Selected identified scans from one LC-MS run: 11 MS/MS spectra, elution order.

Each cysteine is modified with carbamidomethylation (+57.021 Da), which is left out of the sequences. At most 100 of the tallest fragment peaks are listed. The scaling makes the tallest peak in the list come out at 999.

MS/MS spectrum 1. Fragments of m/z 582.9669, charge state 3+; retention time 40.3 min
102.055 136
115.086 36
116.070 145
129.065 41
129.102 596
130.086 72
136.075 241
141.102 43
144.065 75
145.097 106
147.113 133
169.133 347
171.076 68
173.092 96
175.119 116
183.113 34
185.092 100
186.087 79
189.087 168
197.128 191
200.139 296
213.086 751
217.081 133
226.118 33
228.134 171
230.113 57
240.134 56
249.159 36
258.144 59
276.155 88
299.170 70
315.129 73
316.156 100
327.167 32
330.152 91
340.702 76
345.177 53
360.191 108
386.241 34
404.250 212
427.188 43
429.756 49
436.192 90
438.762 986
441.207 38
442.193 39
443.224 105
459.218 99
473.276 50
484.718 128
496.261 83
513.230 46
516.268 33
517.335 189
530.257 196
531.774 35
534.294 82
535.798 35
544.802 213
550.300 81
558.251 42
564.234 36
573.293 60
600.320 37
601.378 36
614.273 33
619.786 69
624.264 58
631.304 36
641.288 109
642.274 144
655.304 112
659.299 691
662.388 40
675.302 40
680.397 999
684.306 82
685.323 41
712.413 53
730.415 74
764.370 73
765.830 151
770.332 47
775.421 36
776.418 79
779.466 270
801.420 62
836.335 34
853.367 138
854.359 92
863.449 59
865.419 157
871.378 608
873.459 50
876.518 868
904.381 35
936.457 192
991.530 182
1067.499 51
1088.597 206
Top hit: TDKNAEPDPVYIKEK, 99%
Modified residues: none | Molecular formula: C77H123N19O27 | Precursor mass error: -2.7 ppm | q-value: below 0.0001
Fragment annotation: 102.06 (E immonium), 129.10 (y1-H2O), 130.09 (y1-NH3), 136.08 (Y immonium), 147.11 (y1), 169.13 (PV-CO internal), 173.09 (b3++), 185.09 (PD-CO internal), 186.09 (NA internal), 189.09 (a2), 197.13 (PV internal), 213.09 (PD internal), 217.08 (b2), 230.11 (b4++), 258.14 (y2-H2O), 276.16 (y2), 315.13 (NAE internal), 327.17 (b3-H2O), 330.15 (b6++), 340.70 (y5++), 345.18 (b3), 360.19 (PVY internal), 386.24 (y3-H2O), 404.25 (y3), 427.19 (b8-H2O++), 429.76 (y7-H2O++), 436.19 (b8++), 438.76 (y7++), 441.21 (b4-H2O), 442.19 (b4-NH3), 443.22 (KNAE internal), 459.22 (b4), 473.28 (PVYI internal), 484.72 (b9++), 513.23 (b5-NH3), 517.34 (y4), 530.26 (b5), 534.29 (YIKE internal), 535.80 (y9-H2O++), 544.80 (y9++), 600.32 (y10-H2O++), 631.30 (a6), 641.29 (b6-H2O), 642.27 (b6-NH3), 659.30 (b6), 662.39 (y5-H2O), 680.40 (y5), 730.42 (PVYIKE internal), 779.47 (y6), 853.37 (b8-H2O), 854.36 (b8-NH3), 871.38 (b8), 876.52 (y7), 1067.50 (b10), 1088.60 (y9)
Another precursor seems to contribute: NLATSQM(+15.99)VQR [z=2] - 175.12 (y1), 228.13 (b2), 299.17 (b3), 764.37 (y6), 865.42 (y7), 936.46 (y8)

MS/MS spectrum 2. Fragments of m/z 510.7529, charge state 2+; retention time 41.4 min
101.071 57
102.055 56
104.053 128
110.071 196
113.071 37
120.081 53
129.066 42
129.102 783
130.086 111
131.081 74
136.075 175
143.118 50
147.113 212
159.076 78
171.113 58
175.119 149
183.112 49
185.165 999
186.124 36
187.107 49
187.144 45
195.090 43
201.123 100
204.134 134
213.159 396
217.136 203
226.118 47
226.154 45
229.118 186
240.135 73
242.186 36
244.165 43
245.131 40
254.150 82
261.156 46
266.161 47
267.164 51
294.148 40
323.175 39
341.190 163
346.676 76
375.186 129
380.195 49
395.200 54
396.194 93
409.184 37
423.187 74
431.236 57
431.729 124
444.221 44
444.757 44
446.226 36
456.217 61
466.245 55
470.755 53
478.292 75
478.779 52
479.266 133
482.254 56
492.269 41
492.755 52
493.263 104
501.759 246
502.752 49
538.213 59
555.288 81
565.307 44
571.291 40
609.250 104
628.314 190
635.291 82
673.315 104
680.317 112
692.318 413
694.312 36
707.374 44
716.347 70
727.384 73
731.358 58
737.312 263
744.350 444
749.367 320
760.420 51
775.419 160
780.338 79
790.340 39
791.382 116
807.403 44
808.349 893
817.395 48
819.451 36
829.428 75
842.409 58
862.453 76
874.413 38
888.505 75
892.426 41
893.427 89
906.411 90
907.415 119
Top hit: LVAGAADM(+15.99)EK, 99%
Modified residues: oxidation on M8 | Molecular formula: C42H73N11O16S | Precursor mass error: -4.4 ppm | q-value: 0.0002
Fragment annotation: 102.06 (E immonium), 104.05 (M immonium), 129.10 (y1-H2O), 130.09 (y1-NH3), 147.11 (y1), 185.17 (a2), 213.16 (b2), 423.19 (y3), 538.21 (y4), 609.25 (y5), 673.32 (y7-CH4SO), 737.31 (y7), 744.35 (y8-CH4SO), 790.34 (y8-H2O), 808.35 (y8), 907.42 (y9)

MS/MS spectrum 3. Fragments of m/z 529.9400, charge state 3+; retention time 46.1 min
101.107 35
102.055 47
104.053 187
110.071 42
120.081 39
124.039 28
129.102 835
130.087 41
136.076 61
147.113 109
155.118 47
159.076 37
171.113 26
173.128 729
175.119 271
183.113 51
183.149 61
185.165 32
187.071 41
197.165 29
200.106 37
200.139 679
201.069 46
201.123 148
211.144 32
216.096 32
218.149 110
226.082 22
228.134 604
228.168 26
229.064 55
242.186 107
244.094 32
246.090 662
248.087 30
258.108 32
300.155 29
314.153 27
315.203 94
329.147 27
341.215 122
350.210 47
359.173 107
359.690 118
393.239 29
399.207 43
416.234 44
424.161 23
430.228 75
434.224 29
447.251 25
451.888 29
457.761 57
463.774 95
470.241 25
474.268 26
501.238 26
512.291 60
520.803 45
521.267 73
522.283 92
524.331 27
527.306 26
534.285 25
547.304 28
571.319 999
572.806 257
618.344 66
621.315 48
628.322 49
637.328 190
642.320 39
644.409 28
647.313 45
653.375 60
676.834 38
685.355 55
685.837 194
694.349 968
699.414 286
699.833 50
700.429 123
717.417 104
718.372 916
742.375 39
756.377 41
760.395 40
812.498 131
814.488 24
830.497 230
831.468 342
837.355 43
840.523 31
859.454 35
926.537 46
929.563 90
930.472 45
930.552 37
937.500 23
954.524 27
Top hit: SLNETEEQLAAARR, 99%
Modified residues: none | Molecular formula: C64H110N22O25 | Precursor mass error: -1.9 ppm | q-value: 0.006
Fragment annotation: 102.06 (E immonium), 173.13 (a2), 175.12 (y1), 183.11 (b2-H2O), 201.12 (b2), 393.24 (y7++), 457.76 (y8++), 522.28 (y9++), 527.31 (y5-NH3), 572.81 (y10++), 628.32 (y11-H2O++), 637.33 (y11++), 685.84 (y12-NH3++), 694.35 (y12++), 742.38 (y13-NH3++)
Another precursor seems to contribute: KVIVAITDAK [z=2] - 147.11 (y1), 218.15 (y2), 228.17 (b2), 434.22 (y4), 547.30 (y5), 618.34 (y6), 717.42 (y7), 830.50 (y8), 840.52 (b8), 929.56 (y9)

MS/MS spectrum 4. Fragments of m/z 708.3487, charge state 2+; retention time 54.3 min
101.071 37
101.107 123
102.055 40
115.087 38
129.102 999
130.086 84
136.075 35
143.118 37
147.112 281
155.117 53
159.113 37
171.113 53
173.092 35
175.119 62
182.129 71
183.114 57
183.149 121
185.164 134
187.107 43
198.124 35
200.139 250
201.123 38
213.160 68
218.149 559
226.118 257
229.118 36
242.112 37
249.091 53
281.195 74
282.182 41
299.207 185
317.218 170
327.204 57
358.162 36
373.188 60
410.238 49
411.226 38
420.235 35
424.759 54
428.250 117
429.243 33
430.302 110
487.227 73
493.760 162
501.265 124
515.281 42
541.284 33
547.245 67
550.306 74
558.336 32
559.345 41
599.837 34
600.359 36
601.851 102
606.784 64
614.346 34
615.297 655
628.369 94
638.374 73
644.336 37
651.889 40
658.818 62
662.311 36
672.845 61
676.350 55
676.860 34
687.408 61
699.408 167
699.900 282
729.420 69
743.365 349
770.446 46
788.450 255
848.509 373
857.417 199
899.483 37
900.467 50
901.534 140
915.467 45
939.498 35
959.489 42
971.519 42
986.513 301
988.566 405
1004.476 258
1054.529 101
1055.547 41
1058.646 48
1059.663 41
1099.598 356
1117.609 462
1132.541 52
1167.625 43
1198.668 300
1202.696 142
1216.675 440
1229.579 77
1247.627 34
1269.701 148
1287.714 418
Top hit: VSPQFNPVGGEER, 99%
Modified residues: none | Molecular formula: C61H94N18O21 | Precursor mass error: -0.9 ppm | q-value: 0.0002
Fragment annotation: 101.07 (Q immonium), 102.06 (E immonium), 159.11 (a2), 175.12 (y1), 187.11 (b2), 547.25 (y5), 606.78 (y11-NH3++), 615.30 (y11++), 658.82 (y12++), 743.37 (y7), 857.42 (y8), 1004.48 (y9), 1132.54 (y10), 1229.58 (y11)
Another precursor seems to contribute: KAVESLTQELVAK [z=2] - 147.11 (y1), 200.14 (b2), 218.15 (y2), 299.21 (b3), 317.22 (y3), 428.25 (b4), 430.30 (y4), 515.28 (b5), 559.35 (y5), 628.37 (b6), 788.45 (y7), 901.53 (y8), 986.51 (b9), 988.57 (y9), 1099.60 (b10), 1117.61 (y10), 1198.67 (b11), 1216.68 (y11), 1269.70 (b12), 1287.71 (y12)

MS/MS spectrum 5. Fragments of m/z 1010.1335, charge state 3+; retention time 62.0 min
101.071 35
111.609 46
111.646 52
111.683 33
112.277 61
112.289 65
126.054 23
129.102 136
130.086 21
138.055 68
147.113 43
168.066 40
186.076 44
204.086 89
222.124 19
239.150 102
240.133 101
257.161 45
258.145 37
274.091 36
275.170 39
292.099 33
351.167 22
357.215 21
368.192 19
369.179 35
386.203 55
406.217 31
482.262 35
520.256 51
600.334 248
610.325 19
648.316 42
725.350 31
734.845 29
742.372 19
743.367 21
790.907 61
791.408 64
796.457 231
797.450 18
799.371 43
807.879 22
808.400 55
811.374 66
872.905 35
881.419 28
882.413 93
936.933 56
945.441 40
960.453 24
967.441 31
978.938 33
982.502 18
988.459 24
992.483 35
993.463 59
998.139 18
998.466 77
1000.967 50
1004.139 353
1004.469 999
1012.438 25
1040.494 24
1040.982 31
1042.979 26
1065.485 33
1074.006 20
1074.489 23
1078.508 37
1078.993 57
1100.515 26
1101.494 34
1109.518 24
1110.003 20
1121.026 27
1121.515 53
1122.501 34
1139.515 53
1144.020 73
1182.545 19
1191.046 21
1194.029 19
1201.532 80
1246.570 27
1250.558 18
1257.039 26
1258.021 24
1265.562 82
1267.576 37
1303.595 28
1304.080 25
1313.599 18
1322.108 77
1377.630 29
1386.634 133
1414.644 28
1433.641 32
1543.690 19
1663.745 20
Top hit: QKELQDMAQRQEEFQQEAYQNMQK, 99%
Modified residues: none | Molecular formula: C126H198N38O45S2 | Precursor mass error: -0.9 ppm | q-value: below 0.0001
Fragment annotation: 101.07 (a1), 129.10 (y1-H2O), 130.09 (y1-NH3), 147.11 (y1), 239.15 (b2-H2O), 240.13 (b2-NH3), 257.16 (b2), 258.15 (y2-NH3), 275.17 (y2), 368.19 (b3-H2O), 369.18 (b3-NH3), 386.20 (b3), 406.22 (y3), 482.26 (b4-NH3), 520.26 (y4), 610.33 (b5-NH3), 648.32 (y5), 725.35 (b6-NH3), 734.85 (b12-NH3++), 742.37 (b6), 743.37 (b12++), 799.37 (b13-NH3++), 807.88 (b13++), 811.37 (y6), 872.91 (b14-NH3++), 881.42 (b14++), 882.41 (y7), 936.93 (b15-NH3++), 945.44 (b15++), 978.94 (y15++), 993.46 (y8-H2O), 1000.97 (b16-NH3++), 1004.14 (prec-H2O+++), 1004.47 (prec-NH3+++), 1042.98 (y16++), 1065.49 (b17-NH3++), 1074.01 (b17++), 1078.51 (y17++), 1100.52 (b18-H2O++), 1109.52 (b18++), 1121.52 (y9-H2O), 1122.50 (y9-NH3), 1139.52 (y9), 1144.02 (y18++), 1182.55 (b19-NH3++), 1191.05 (b19++), 1201.53 (y19++), 1246.57 (b20-NH3++), 1250.56 (y10-NH3), 1257.04 (y20-NH3++), 1265.56 (y20++), 1267.58 (y10), 1303.60 (b21-NH3++), 1313.60 (y21-NH3++), 1322.11 (y21++), 1377.63 (b22++), 1386.63 (y22++), 1414.64 (y11), 1543.69 (y12)

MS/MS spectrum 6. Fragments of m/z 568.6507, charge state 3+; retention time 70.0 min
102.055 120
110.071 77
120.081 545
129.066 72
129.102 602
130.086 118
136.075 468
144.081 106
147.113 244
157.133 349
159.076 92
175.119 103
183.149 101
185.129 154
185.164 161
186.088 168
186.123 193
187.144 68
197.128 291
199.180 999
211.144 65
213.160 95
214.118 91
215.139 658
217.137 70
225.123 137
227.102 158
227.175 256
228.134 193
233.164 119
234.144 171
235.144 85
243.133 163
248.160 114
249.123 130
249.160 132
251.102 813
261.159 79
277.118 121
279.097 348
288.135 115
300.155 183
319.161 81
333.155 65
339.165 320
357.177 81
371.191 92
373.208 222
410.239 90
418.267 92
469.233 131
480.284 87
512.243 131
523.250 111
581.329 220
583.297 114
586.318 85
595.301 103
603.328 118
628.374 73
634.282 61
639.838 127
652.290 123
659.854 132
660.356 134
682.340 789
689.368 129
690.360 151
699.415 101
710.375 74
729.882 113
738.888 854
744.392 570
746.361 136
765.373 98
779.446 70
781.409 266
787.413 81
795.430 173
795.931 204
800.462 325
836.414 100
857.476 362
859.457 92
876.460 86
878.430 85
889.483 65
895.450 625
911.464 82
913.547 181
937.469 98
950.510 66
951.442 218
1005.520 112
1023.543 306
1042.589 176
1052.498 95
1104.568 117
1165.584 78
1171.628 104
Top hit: IIGTFEEITARVPEK selected as M+1, 90%
Modified residues: none | Molecular formula: C77H127N19O24
Fragment annotation: 102.06 (E immonium), 120.08 (F immonium), 129.10 (y1-H2O), 130.09 (y1-NH3), 147.11 (y1), 199.18 (a2), 227.18 (b2), 373.21 (y3), 586.32 (y10++), 628.37 (y5), 659.85 (y11++), 660.36 (y11++ isotope), 699.42 (y6), 710.38 (y12++), 729.88 (y13-H2O++), 738.89 (y13++), 795.43 (y14++), 795.93 (y14++ isotope), 800.46 (y7), 913.55 (y8), 1042.59 (y9), 1171.63 (y10)
Another precursor seems to contribute: EINVSDFVSK [z=2] - 234.14 (y2), 243.13 (b2), 357.18 (b3), 480.28 (y4), 682.34 (y6), 781.41 (y7), 895.45 (y8)

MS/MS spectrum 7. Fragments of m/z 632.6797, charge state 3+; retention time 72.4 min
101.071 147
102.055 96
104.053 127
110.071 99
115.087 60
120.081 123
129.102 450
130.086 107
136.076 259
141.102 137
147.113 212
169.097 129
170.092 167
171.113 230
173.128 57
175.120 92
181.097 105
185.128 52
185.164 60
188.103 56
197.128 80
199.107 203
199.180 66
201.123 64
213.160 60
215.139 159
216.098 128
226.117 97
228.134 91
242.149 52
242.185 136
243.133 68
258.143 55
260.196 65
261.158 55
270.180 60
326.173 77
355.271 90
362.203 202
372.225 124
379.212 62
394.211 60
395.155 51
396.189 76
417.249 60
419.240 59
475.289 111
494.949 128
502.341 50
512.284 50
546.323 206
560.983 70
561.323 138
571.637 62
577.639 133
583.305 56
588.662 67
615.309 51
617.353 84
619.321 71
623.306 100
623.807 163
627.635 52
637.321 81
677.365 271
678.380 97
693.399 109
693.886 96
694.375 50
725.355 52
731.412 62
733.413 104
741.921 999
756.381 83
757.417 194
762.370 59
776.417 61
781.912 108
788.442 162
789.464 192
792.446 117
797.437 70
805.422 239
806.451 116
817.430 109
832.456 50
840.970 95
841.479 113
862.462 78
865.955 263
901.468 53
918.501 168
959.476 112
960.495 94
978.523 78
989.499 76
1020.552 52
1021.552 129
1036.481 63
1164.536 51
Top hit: GGTPTPPKEILQMAISQK, 99%
Modified residues: none | Molecular formula: C83H142N22O26S | Precursor mass error: -0.7 ppm | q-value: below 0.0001
Fragment annotation: 101.07 (Q immonium), 102.06 (E immonium), 104.05 (M immonium), 129.10 (y1-H2O), 130.09 (y1-NH3), 147.11 (y1), 188.10 (a3), 216.10 (b3), 258.14 (y2-NH3), 362.20 (y3), 394.21 (y7-H2O++), 396.19 (b5-H2O), 475.29 (y4), 546.32 (y5), 560.98 (y15+++), 677.37 (y6), 693.40 (y12++), 733.41 (y13-NH3++), 741.92 (y13++), 792.45 (y14++), 805.42 (y7), 832.46 (y15-NH3++), 840.97 (y15++), 841.48 (y15++ isotope), 918.50 (y8), 978.52 (b10)

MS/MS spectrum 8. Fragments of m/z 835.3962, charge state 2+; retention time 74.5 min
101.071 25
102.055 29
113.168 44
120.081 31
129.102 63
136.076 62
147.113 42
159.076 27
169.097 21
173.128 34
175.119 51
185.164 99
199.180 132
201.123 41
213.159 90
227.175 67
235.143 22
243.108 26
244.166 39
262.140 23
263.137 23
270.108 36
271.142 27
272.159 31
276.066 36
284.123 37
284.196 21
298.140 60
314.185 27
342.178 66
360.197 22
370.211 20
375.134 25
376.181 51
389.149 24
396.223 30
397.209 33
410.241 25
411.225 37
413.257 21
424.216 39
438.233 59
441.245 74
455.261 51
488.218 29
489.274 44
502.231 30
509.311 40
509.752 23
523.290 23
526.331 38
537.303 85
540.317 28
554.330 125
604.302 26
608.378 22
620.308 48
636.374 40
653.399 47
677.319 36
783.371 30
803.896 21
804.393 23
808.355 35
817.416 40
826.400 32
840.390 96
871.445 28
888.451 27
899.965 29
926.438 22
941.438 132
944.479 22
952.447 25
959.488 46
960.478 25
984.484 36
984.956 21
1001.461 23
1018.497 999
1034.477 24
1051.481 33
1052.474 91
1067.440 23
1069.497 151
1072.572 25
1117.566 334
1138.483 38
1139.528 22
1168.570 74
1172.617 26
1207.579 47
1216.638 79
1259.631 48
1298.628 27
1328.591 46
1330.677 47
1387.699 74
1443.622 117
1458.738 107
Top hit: ILDCVQTGYMLNDK, 99%
Modified residues: only the fixed ones | Molecular formula: C71H116N18O24S2 | Precursor mass error: -4.4 ppm | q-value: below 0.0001
Fragment annotation: 101.07 (Q immonium), 129.10 (y1-H2O), 136.08 (Y immonium), 147.11 (y1), 199.18 (a2), 227.18 (b2), 262.14 (y2), 375.13 (DCV internal), 376.18 (y3), 389.15 (LDC internal), 488.22 (LDCV internal), 502.23 (b4), 620.31 (y5), 783.37 (y6), 826.40 (prec-H2O++), 840.39 (y7), 941.44 (y8), 1051.48 (y9-H2O), 1052.47 (y9-NH3), 1069.50 (y9), 1168.57 (y10), 1328.59 (y11), 1443.62 (y12)
Another precursor seems to contribute: IVAGNVVPLMTSEGQR [z=2] - 175.12 (y1), 213.16 (b2), 284.20 (b3), 360.20 (y3), 455.26 (b5), 554.33 (b6), 653.40 (b7), 677.32 (y6), 808.36 (y7), 1018.50 (y9), 1117.57 (y10), 1216.64 (y11), 1330.68 (y12), 1387.70 (y13), 1458.74 (y14)

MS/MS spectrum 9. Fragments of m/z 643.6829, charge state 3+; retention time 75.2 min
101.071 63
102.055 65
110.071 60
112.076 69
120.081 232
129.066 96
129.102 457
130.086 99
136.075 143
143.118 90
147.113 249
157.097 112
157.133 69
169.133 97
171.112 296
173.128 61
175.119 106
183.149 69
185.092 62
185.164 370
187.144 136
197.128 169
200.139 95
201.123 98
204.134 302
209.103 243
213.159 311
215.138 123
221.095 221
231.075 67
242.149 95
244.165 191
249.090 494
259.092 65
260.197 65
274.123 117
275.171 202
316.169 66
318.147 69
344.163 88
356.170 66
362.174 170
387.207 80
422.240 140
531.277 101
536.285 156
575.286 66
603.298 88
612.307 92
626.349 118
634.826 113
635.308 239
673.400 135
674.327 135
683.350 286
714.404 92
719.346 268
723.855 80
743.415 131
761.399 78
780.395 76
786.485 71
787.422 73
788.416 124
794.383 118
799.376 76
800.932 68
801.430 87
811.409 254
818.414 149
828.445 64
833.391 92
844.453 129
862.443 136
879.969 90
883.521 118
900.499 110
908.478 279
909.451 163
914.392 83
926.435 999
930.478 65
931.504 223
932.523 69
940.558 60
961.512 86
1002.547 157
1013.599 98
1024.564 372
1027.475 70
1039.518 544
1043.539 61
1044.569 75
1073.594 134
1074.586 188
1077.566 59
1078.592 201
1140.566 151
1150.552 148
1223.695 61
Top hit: LGASDYVAKPVNPDELLK, 99%
Modified residues: none | Molecular formula: C87H141N21O28 | Precursor mass error: +0.7 ppm | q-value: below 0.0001
Fragment annotation: 102.06 (E immonium), 129.10 (y1-H2O), 130.09 (y1-NH3), 136.08 (Y immonium), 143.12 (a2), 147.11 (y1), 171.11 (b2), 187.14 (y3++), 242.15 (b3), 260.20 (y2), 714.40 (y6), 743.42 (y13++), 800.93 (y14++), 801.43 (y14++ isotope), 828.45 (y7), 844.45 (y15++), 879.97 (y16++), 908.48 (y17++), 1024.56 (y9), 1223.70 (y11)
Another precursor seems to contribute: M(+15.99)TIDQFNFAGK [z=2] - 204.13 (y2), 249.09 (b2), 275.17 (y3), 362.17 (b3), 422.24 (y4), 536.29 (y5), 683.35 (y6), 811.41 (y7), 926.44 (y8), 1039.52 (y9), 1140.57 (y10)

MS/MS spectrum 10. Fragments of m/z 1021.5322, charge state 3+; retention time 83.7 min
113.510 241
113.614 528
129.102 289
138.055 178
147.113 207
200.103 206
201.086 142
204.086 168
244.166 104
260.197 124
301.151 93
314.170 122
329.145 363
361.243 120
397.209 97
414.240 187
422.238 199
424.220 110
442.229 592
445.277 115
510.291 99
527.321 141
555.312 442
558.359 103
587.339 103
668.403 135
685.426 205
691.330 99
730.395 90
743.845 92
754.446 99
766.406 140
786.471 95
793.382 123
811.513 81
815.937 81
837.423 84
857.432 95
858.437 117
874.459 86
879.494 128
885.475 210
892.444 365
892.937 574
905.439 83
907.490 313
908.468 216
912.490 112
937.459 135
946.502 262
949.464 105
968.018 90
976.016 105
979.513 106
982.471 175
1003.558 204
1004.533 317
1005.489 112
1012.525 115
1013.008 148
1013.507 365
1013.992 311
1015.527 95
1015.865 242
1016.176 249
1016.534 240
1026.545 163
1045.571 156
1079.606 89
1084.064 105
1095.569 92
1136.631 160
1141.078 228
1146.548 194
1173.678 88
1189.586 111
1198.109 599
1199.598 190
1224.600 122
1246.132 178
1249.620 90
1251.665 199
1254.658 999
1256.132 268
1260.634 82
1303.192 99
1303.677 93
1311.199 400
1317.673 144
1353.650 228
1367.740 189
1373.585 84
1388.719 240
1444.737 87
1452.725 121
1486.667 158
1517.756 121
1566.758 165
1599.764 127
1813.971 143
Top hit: GAAELILNNDTHPSVEIDKVCTPGGITIK, 99%
Modified residues: only the fixed ones | Molecular formula: C132H220N36O45S | Precursor mass error: -0.2 ppm | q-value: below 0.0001
Fragment annotation: 129.10 (y1-H2O), 147.11 (y1), 200.10 (b3), 260.20 (y2), 301.15 (a4), 314.17 (AEL internal), 329.15 (b4), 361.24 (y3), 424.22 (b5-H2O), 442.23 (b5), 527.32 (a6), 555.31 (b6), 587.34 (y11++), 668.40 (b7), 685.43 (y7), 786.47 (y8), 907.49 (y17++), 946.50 (y9), 976.02 (y18++), 1015.53 (prec-H2O+++), 1015.87 (prec-NH3+++), 1026.55 (y19++), 1045.57 (y10), 1084.06 (y20++), 1141.08 (y21++), 1173.68 (y11), 1189.59 (b22++), 1198.11 (y22++), 1246.13 (y23-NH3++), 1249.62 (b12), 1311.20 (y24++), 1367.74 (y25++), 1813.97 (y17)

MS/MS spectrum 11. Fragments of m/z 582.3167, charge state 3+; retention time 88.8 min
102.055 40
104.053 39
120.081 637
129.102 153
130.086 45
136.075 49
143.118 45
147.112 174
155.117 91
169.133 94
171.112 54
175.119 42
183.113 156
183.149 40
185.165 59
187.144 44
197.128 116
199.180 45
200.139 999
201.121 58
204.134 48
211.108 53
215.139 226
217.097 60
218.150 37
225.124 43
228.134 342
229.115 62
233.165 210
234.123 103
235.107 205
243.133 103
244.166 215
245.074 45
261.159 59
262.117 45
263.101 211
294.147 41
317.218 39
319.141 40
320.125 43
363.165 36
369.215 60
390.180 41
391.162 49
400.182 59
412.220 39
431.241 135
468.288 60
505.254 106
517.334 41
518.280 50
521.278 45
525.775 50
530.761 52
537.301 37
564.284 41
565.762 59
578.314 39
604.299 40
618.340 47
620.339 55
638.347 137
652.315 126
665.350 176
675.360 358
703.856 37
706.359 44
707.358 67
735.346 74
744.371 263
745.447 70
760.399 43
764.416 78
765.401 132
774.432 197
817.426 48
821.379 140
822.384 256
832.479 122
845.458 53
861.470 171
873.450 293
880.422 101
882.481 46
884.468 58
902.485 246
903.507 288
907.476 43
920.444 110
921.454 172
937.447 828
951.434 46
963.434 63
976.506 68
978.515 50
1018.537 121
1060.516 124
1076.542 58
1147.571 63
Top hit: TPVAVSTIDPVFIEEK, 98%
Modified residues: none | Molecular formula: C80H129N17O26 | Precursor mass error: -0.7 ppm | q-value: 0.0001
Fragment annotation: 102.06 (E immonium), 120.08 (F immonium), 129.10 (y1-H2O), 130.09 (y1-NH3), 147.11 (y1), 171.11 (a2), 369.22 (b4), 431.24 (y7++), 468.29 (b5), 518.28 (y4), 537.30 (b6-H2O), 638.35 (b7-H2O), 665.35 (y5), 764.42 (y6), 765.40 (y14-NH3++), 861.47 (y7), 884.47 (b9), 976.51 (y8)
Another precursor seems to contribute: DFGAVGIGLCR [z=2] - 175.12 (y1), 263.10 (b2), 320.13 (b3), 391.16 (b4), 505.25 (y4), 618.34 (y5), 675.36 (y6), 774.43 (y7), 902.49 (y9)

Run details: The digestion used trypsin. Instrument used: Orbitrap Exploris 480. Fragmentation used: HCD.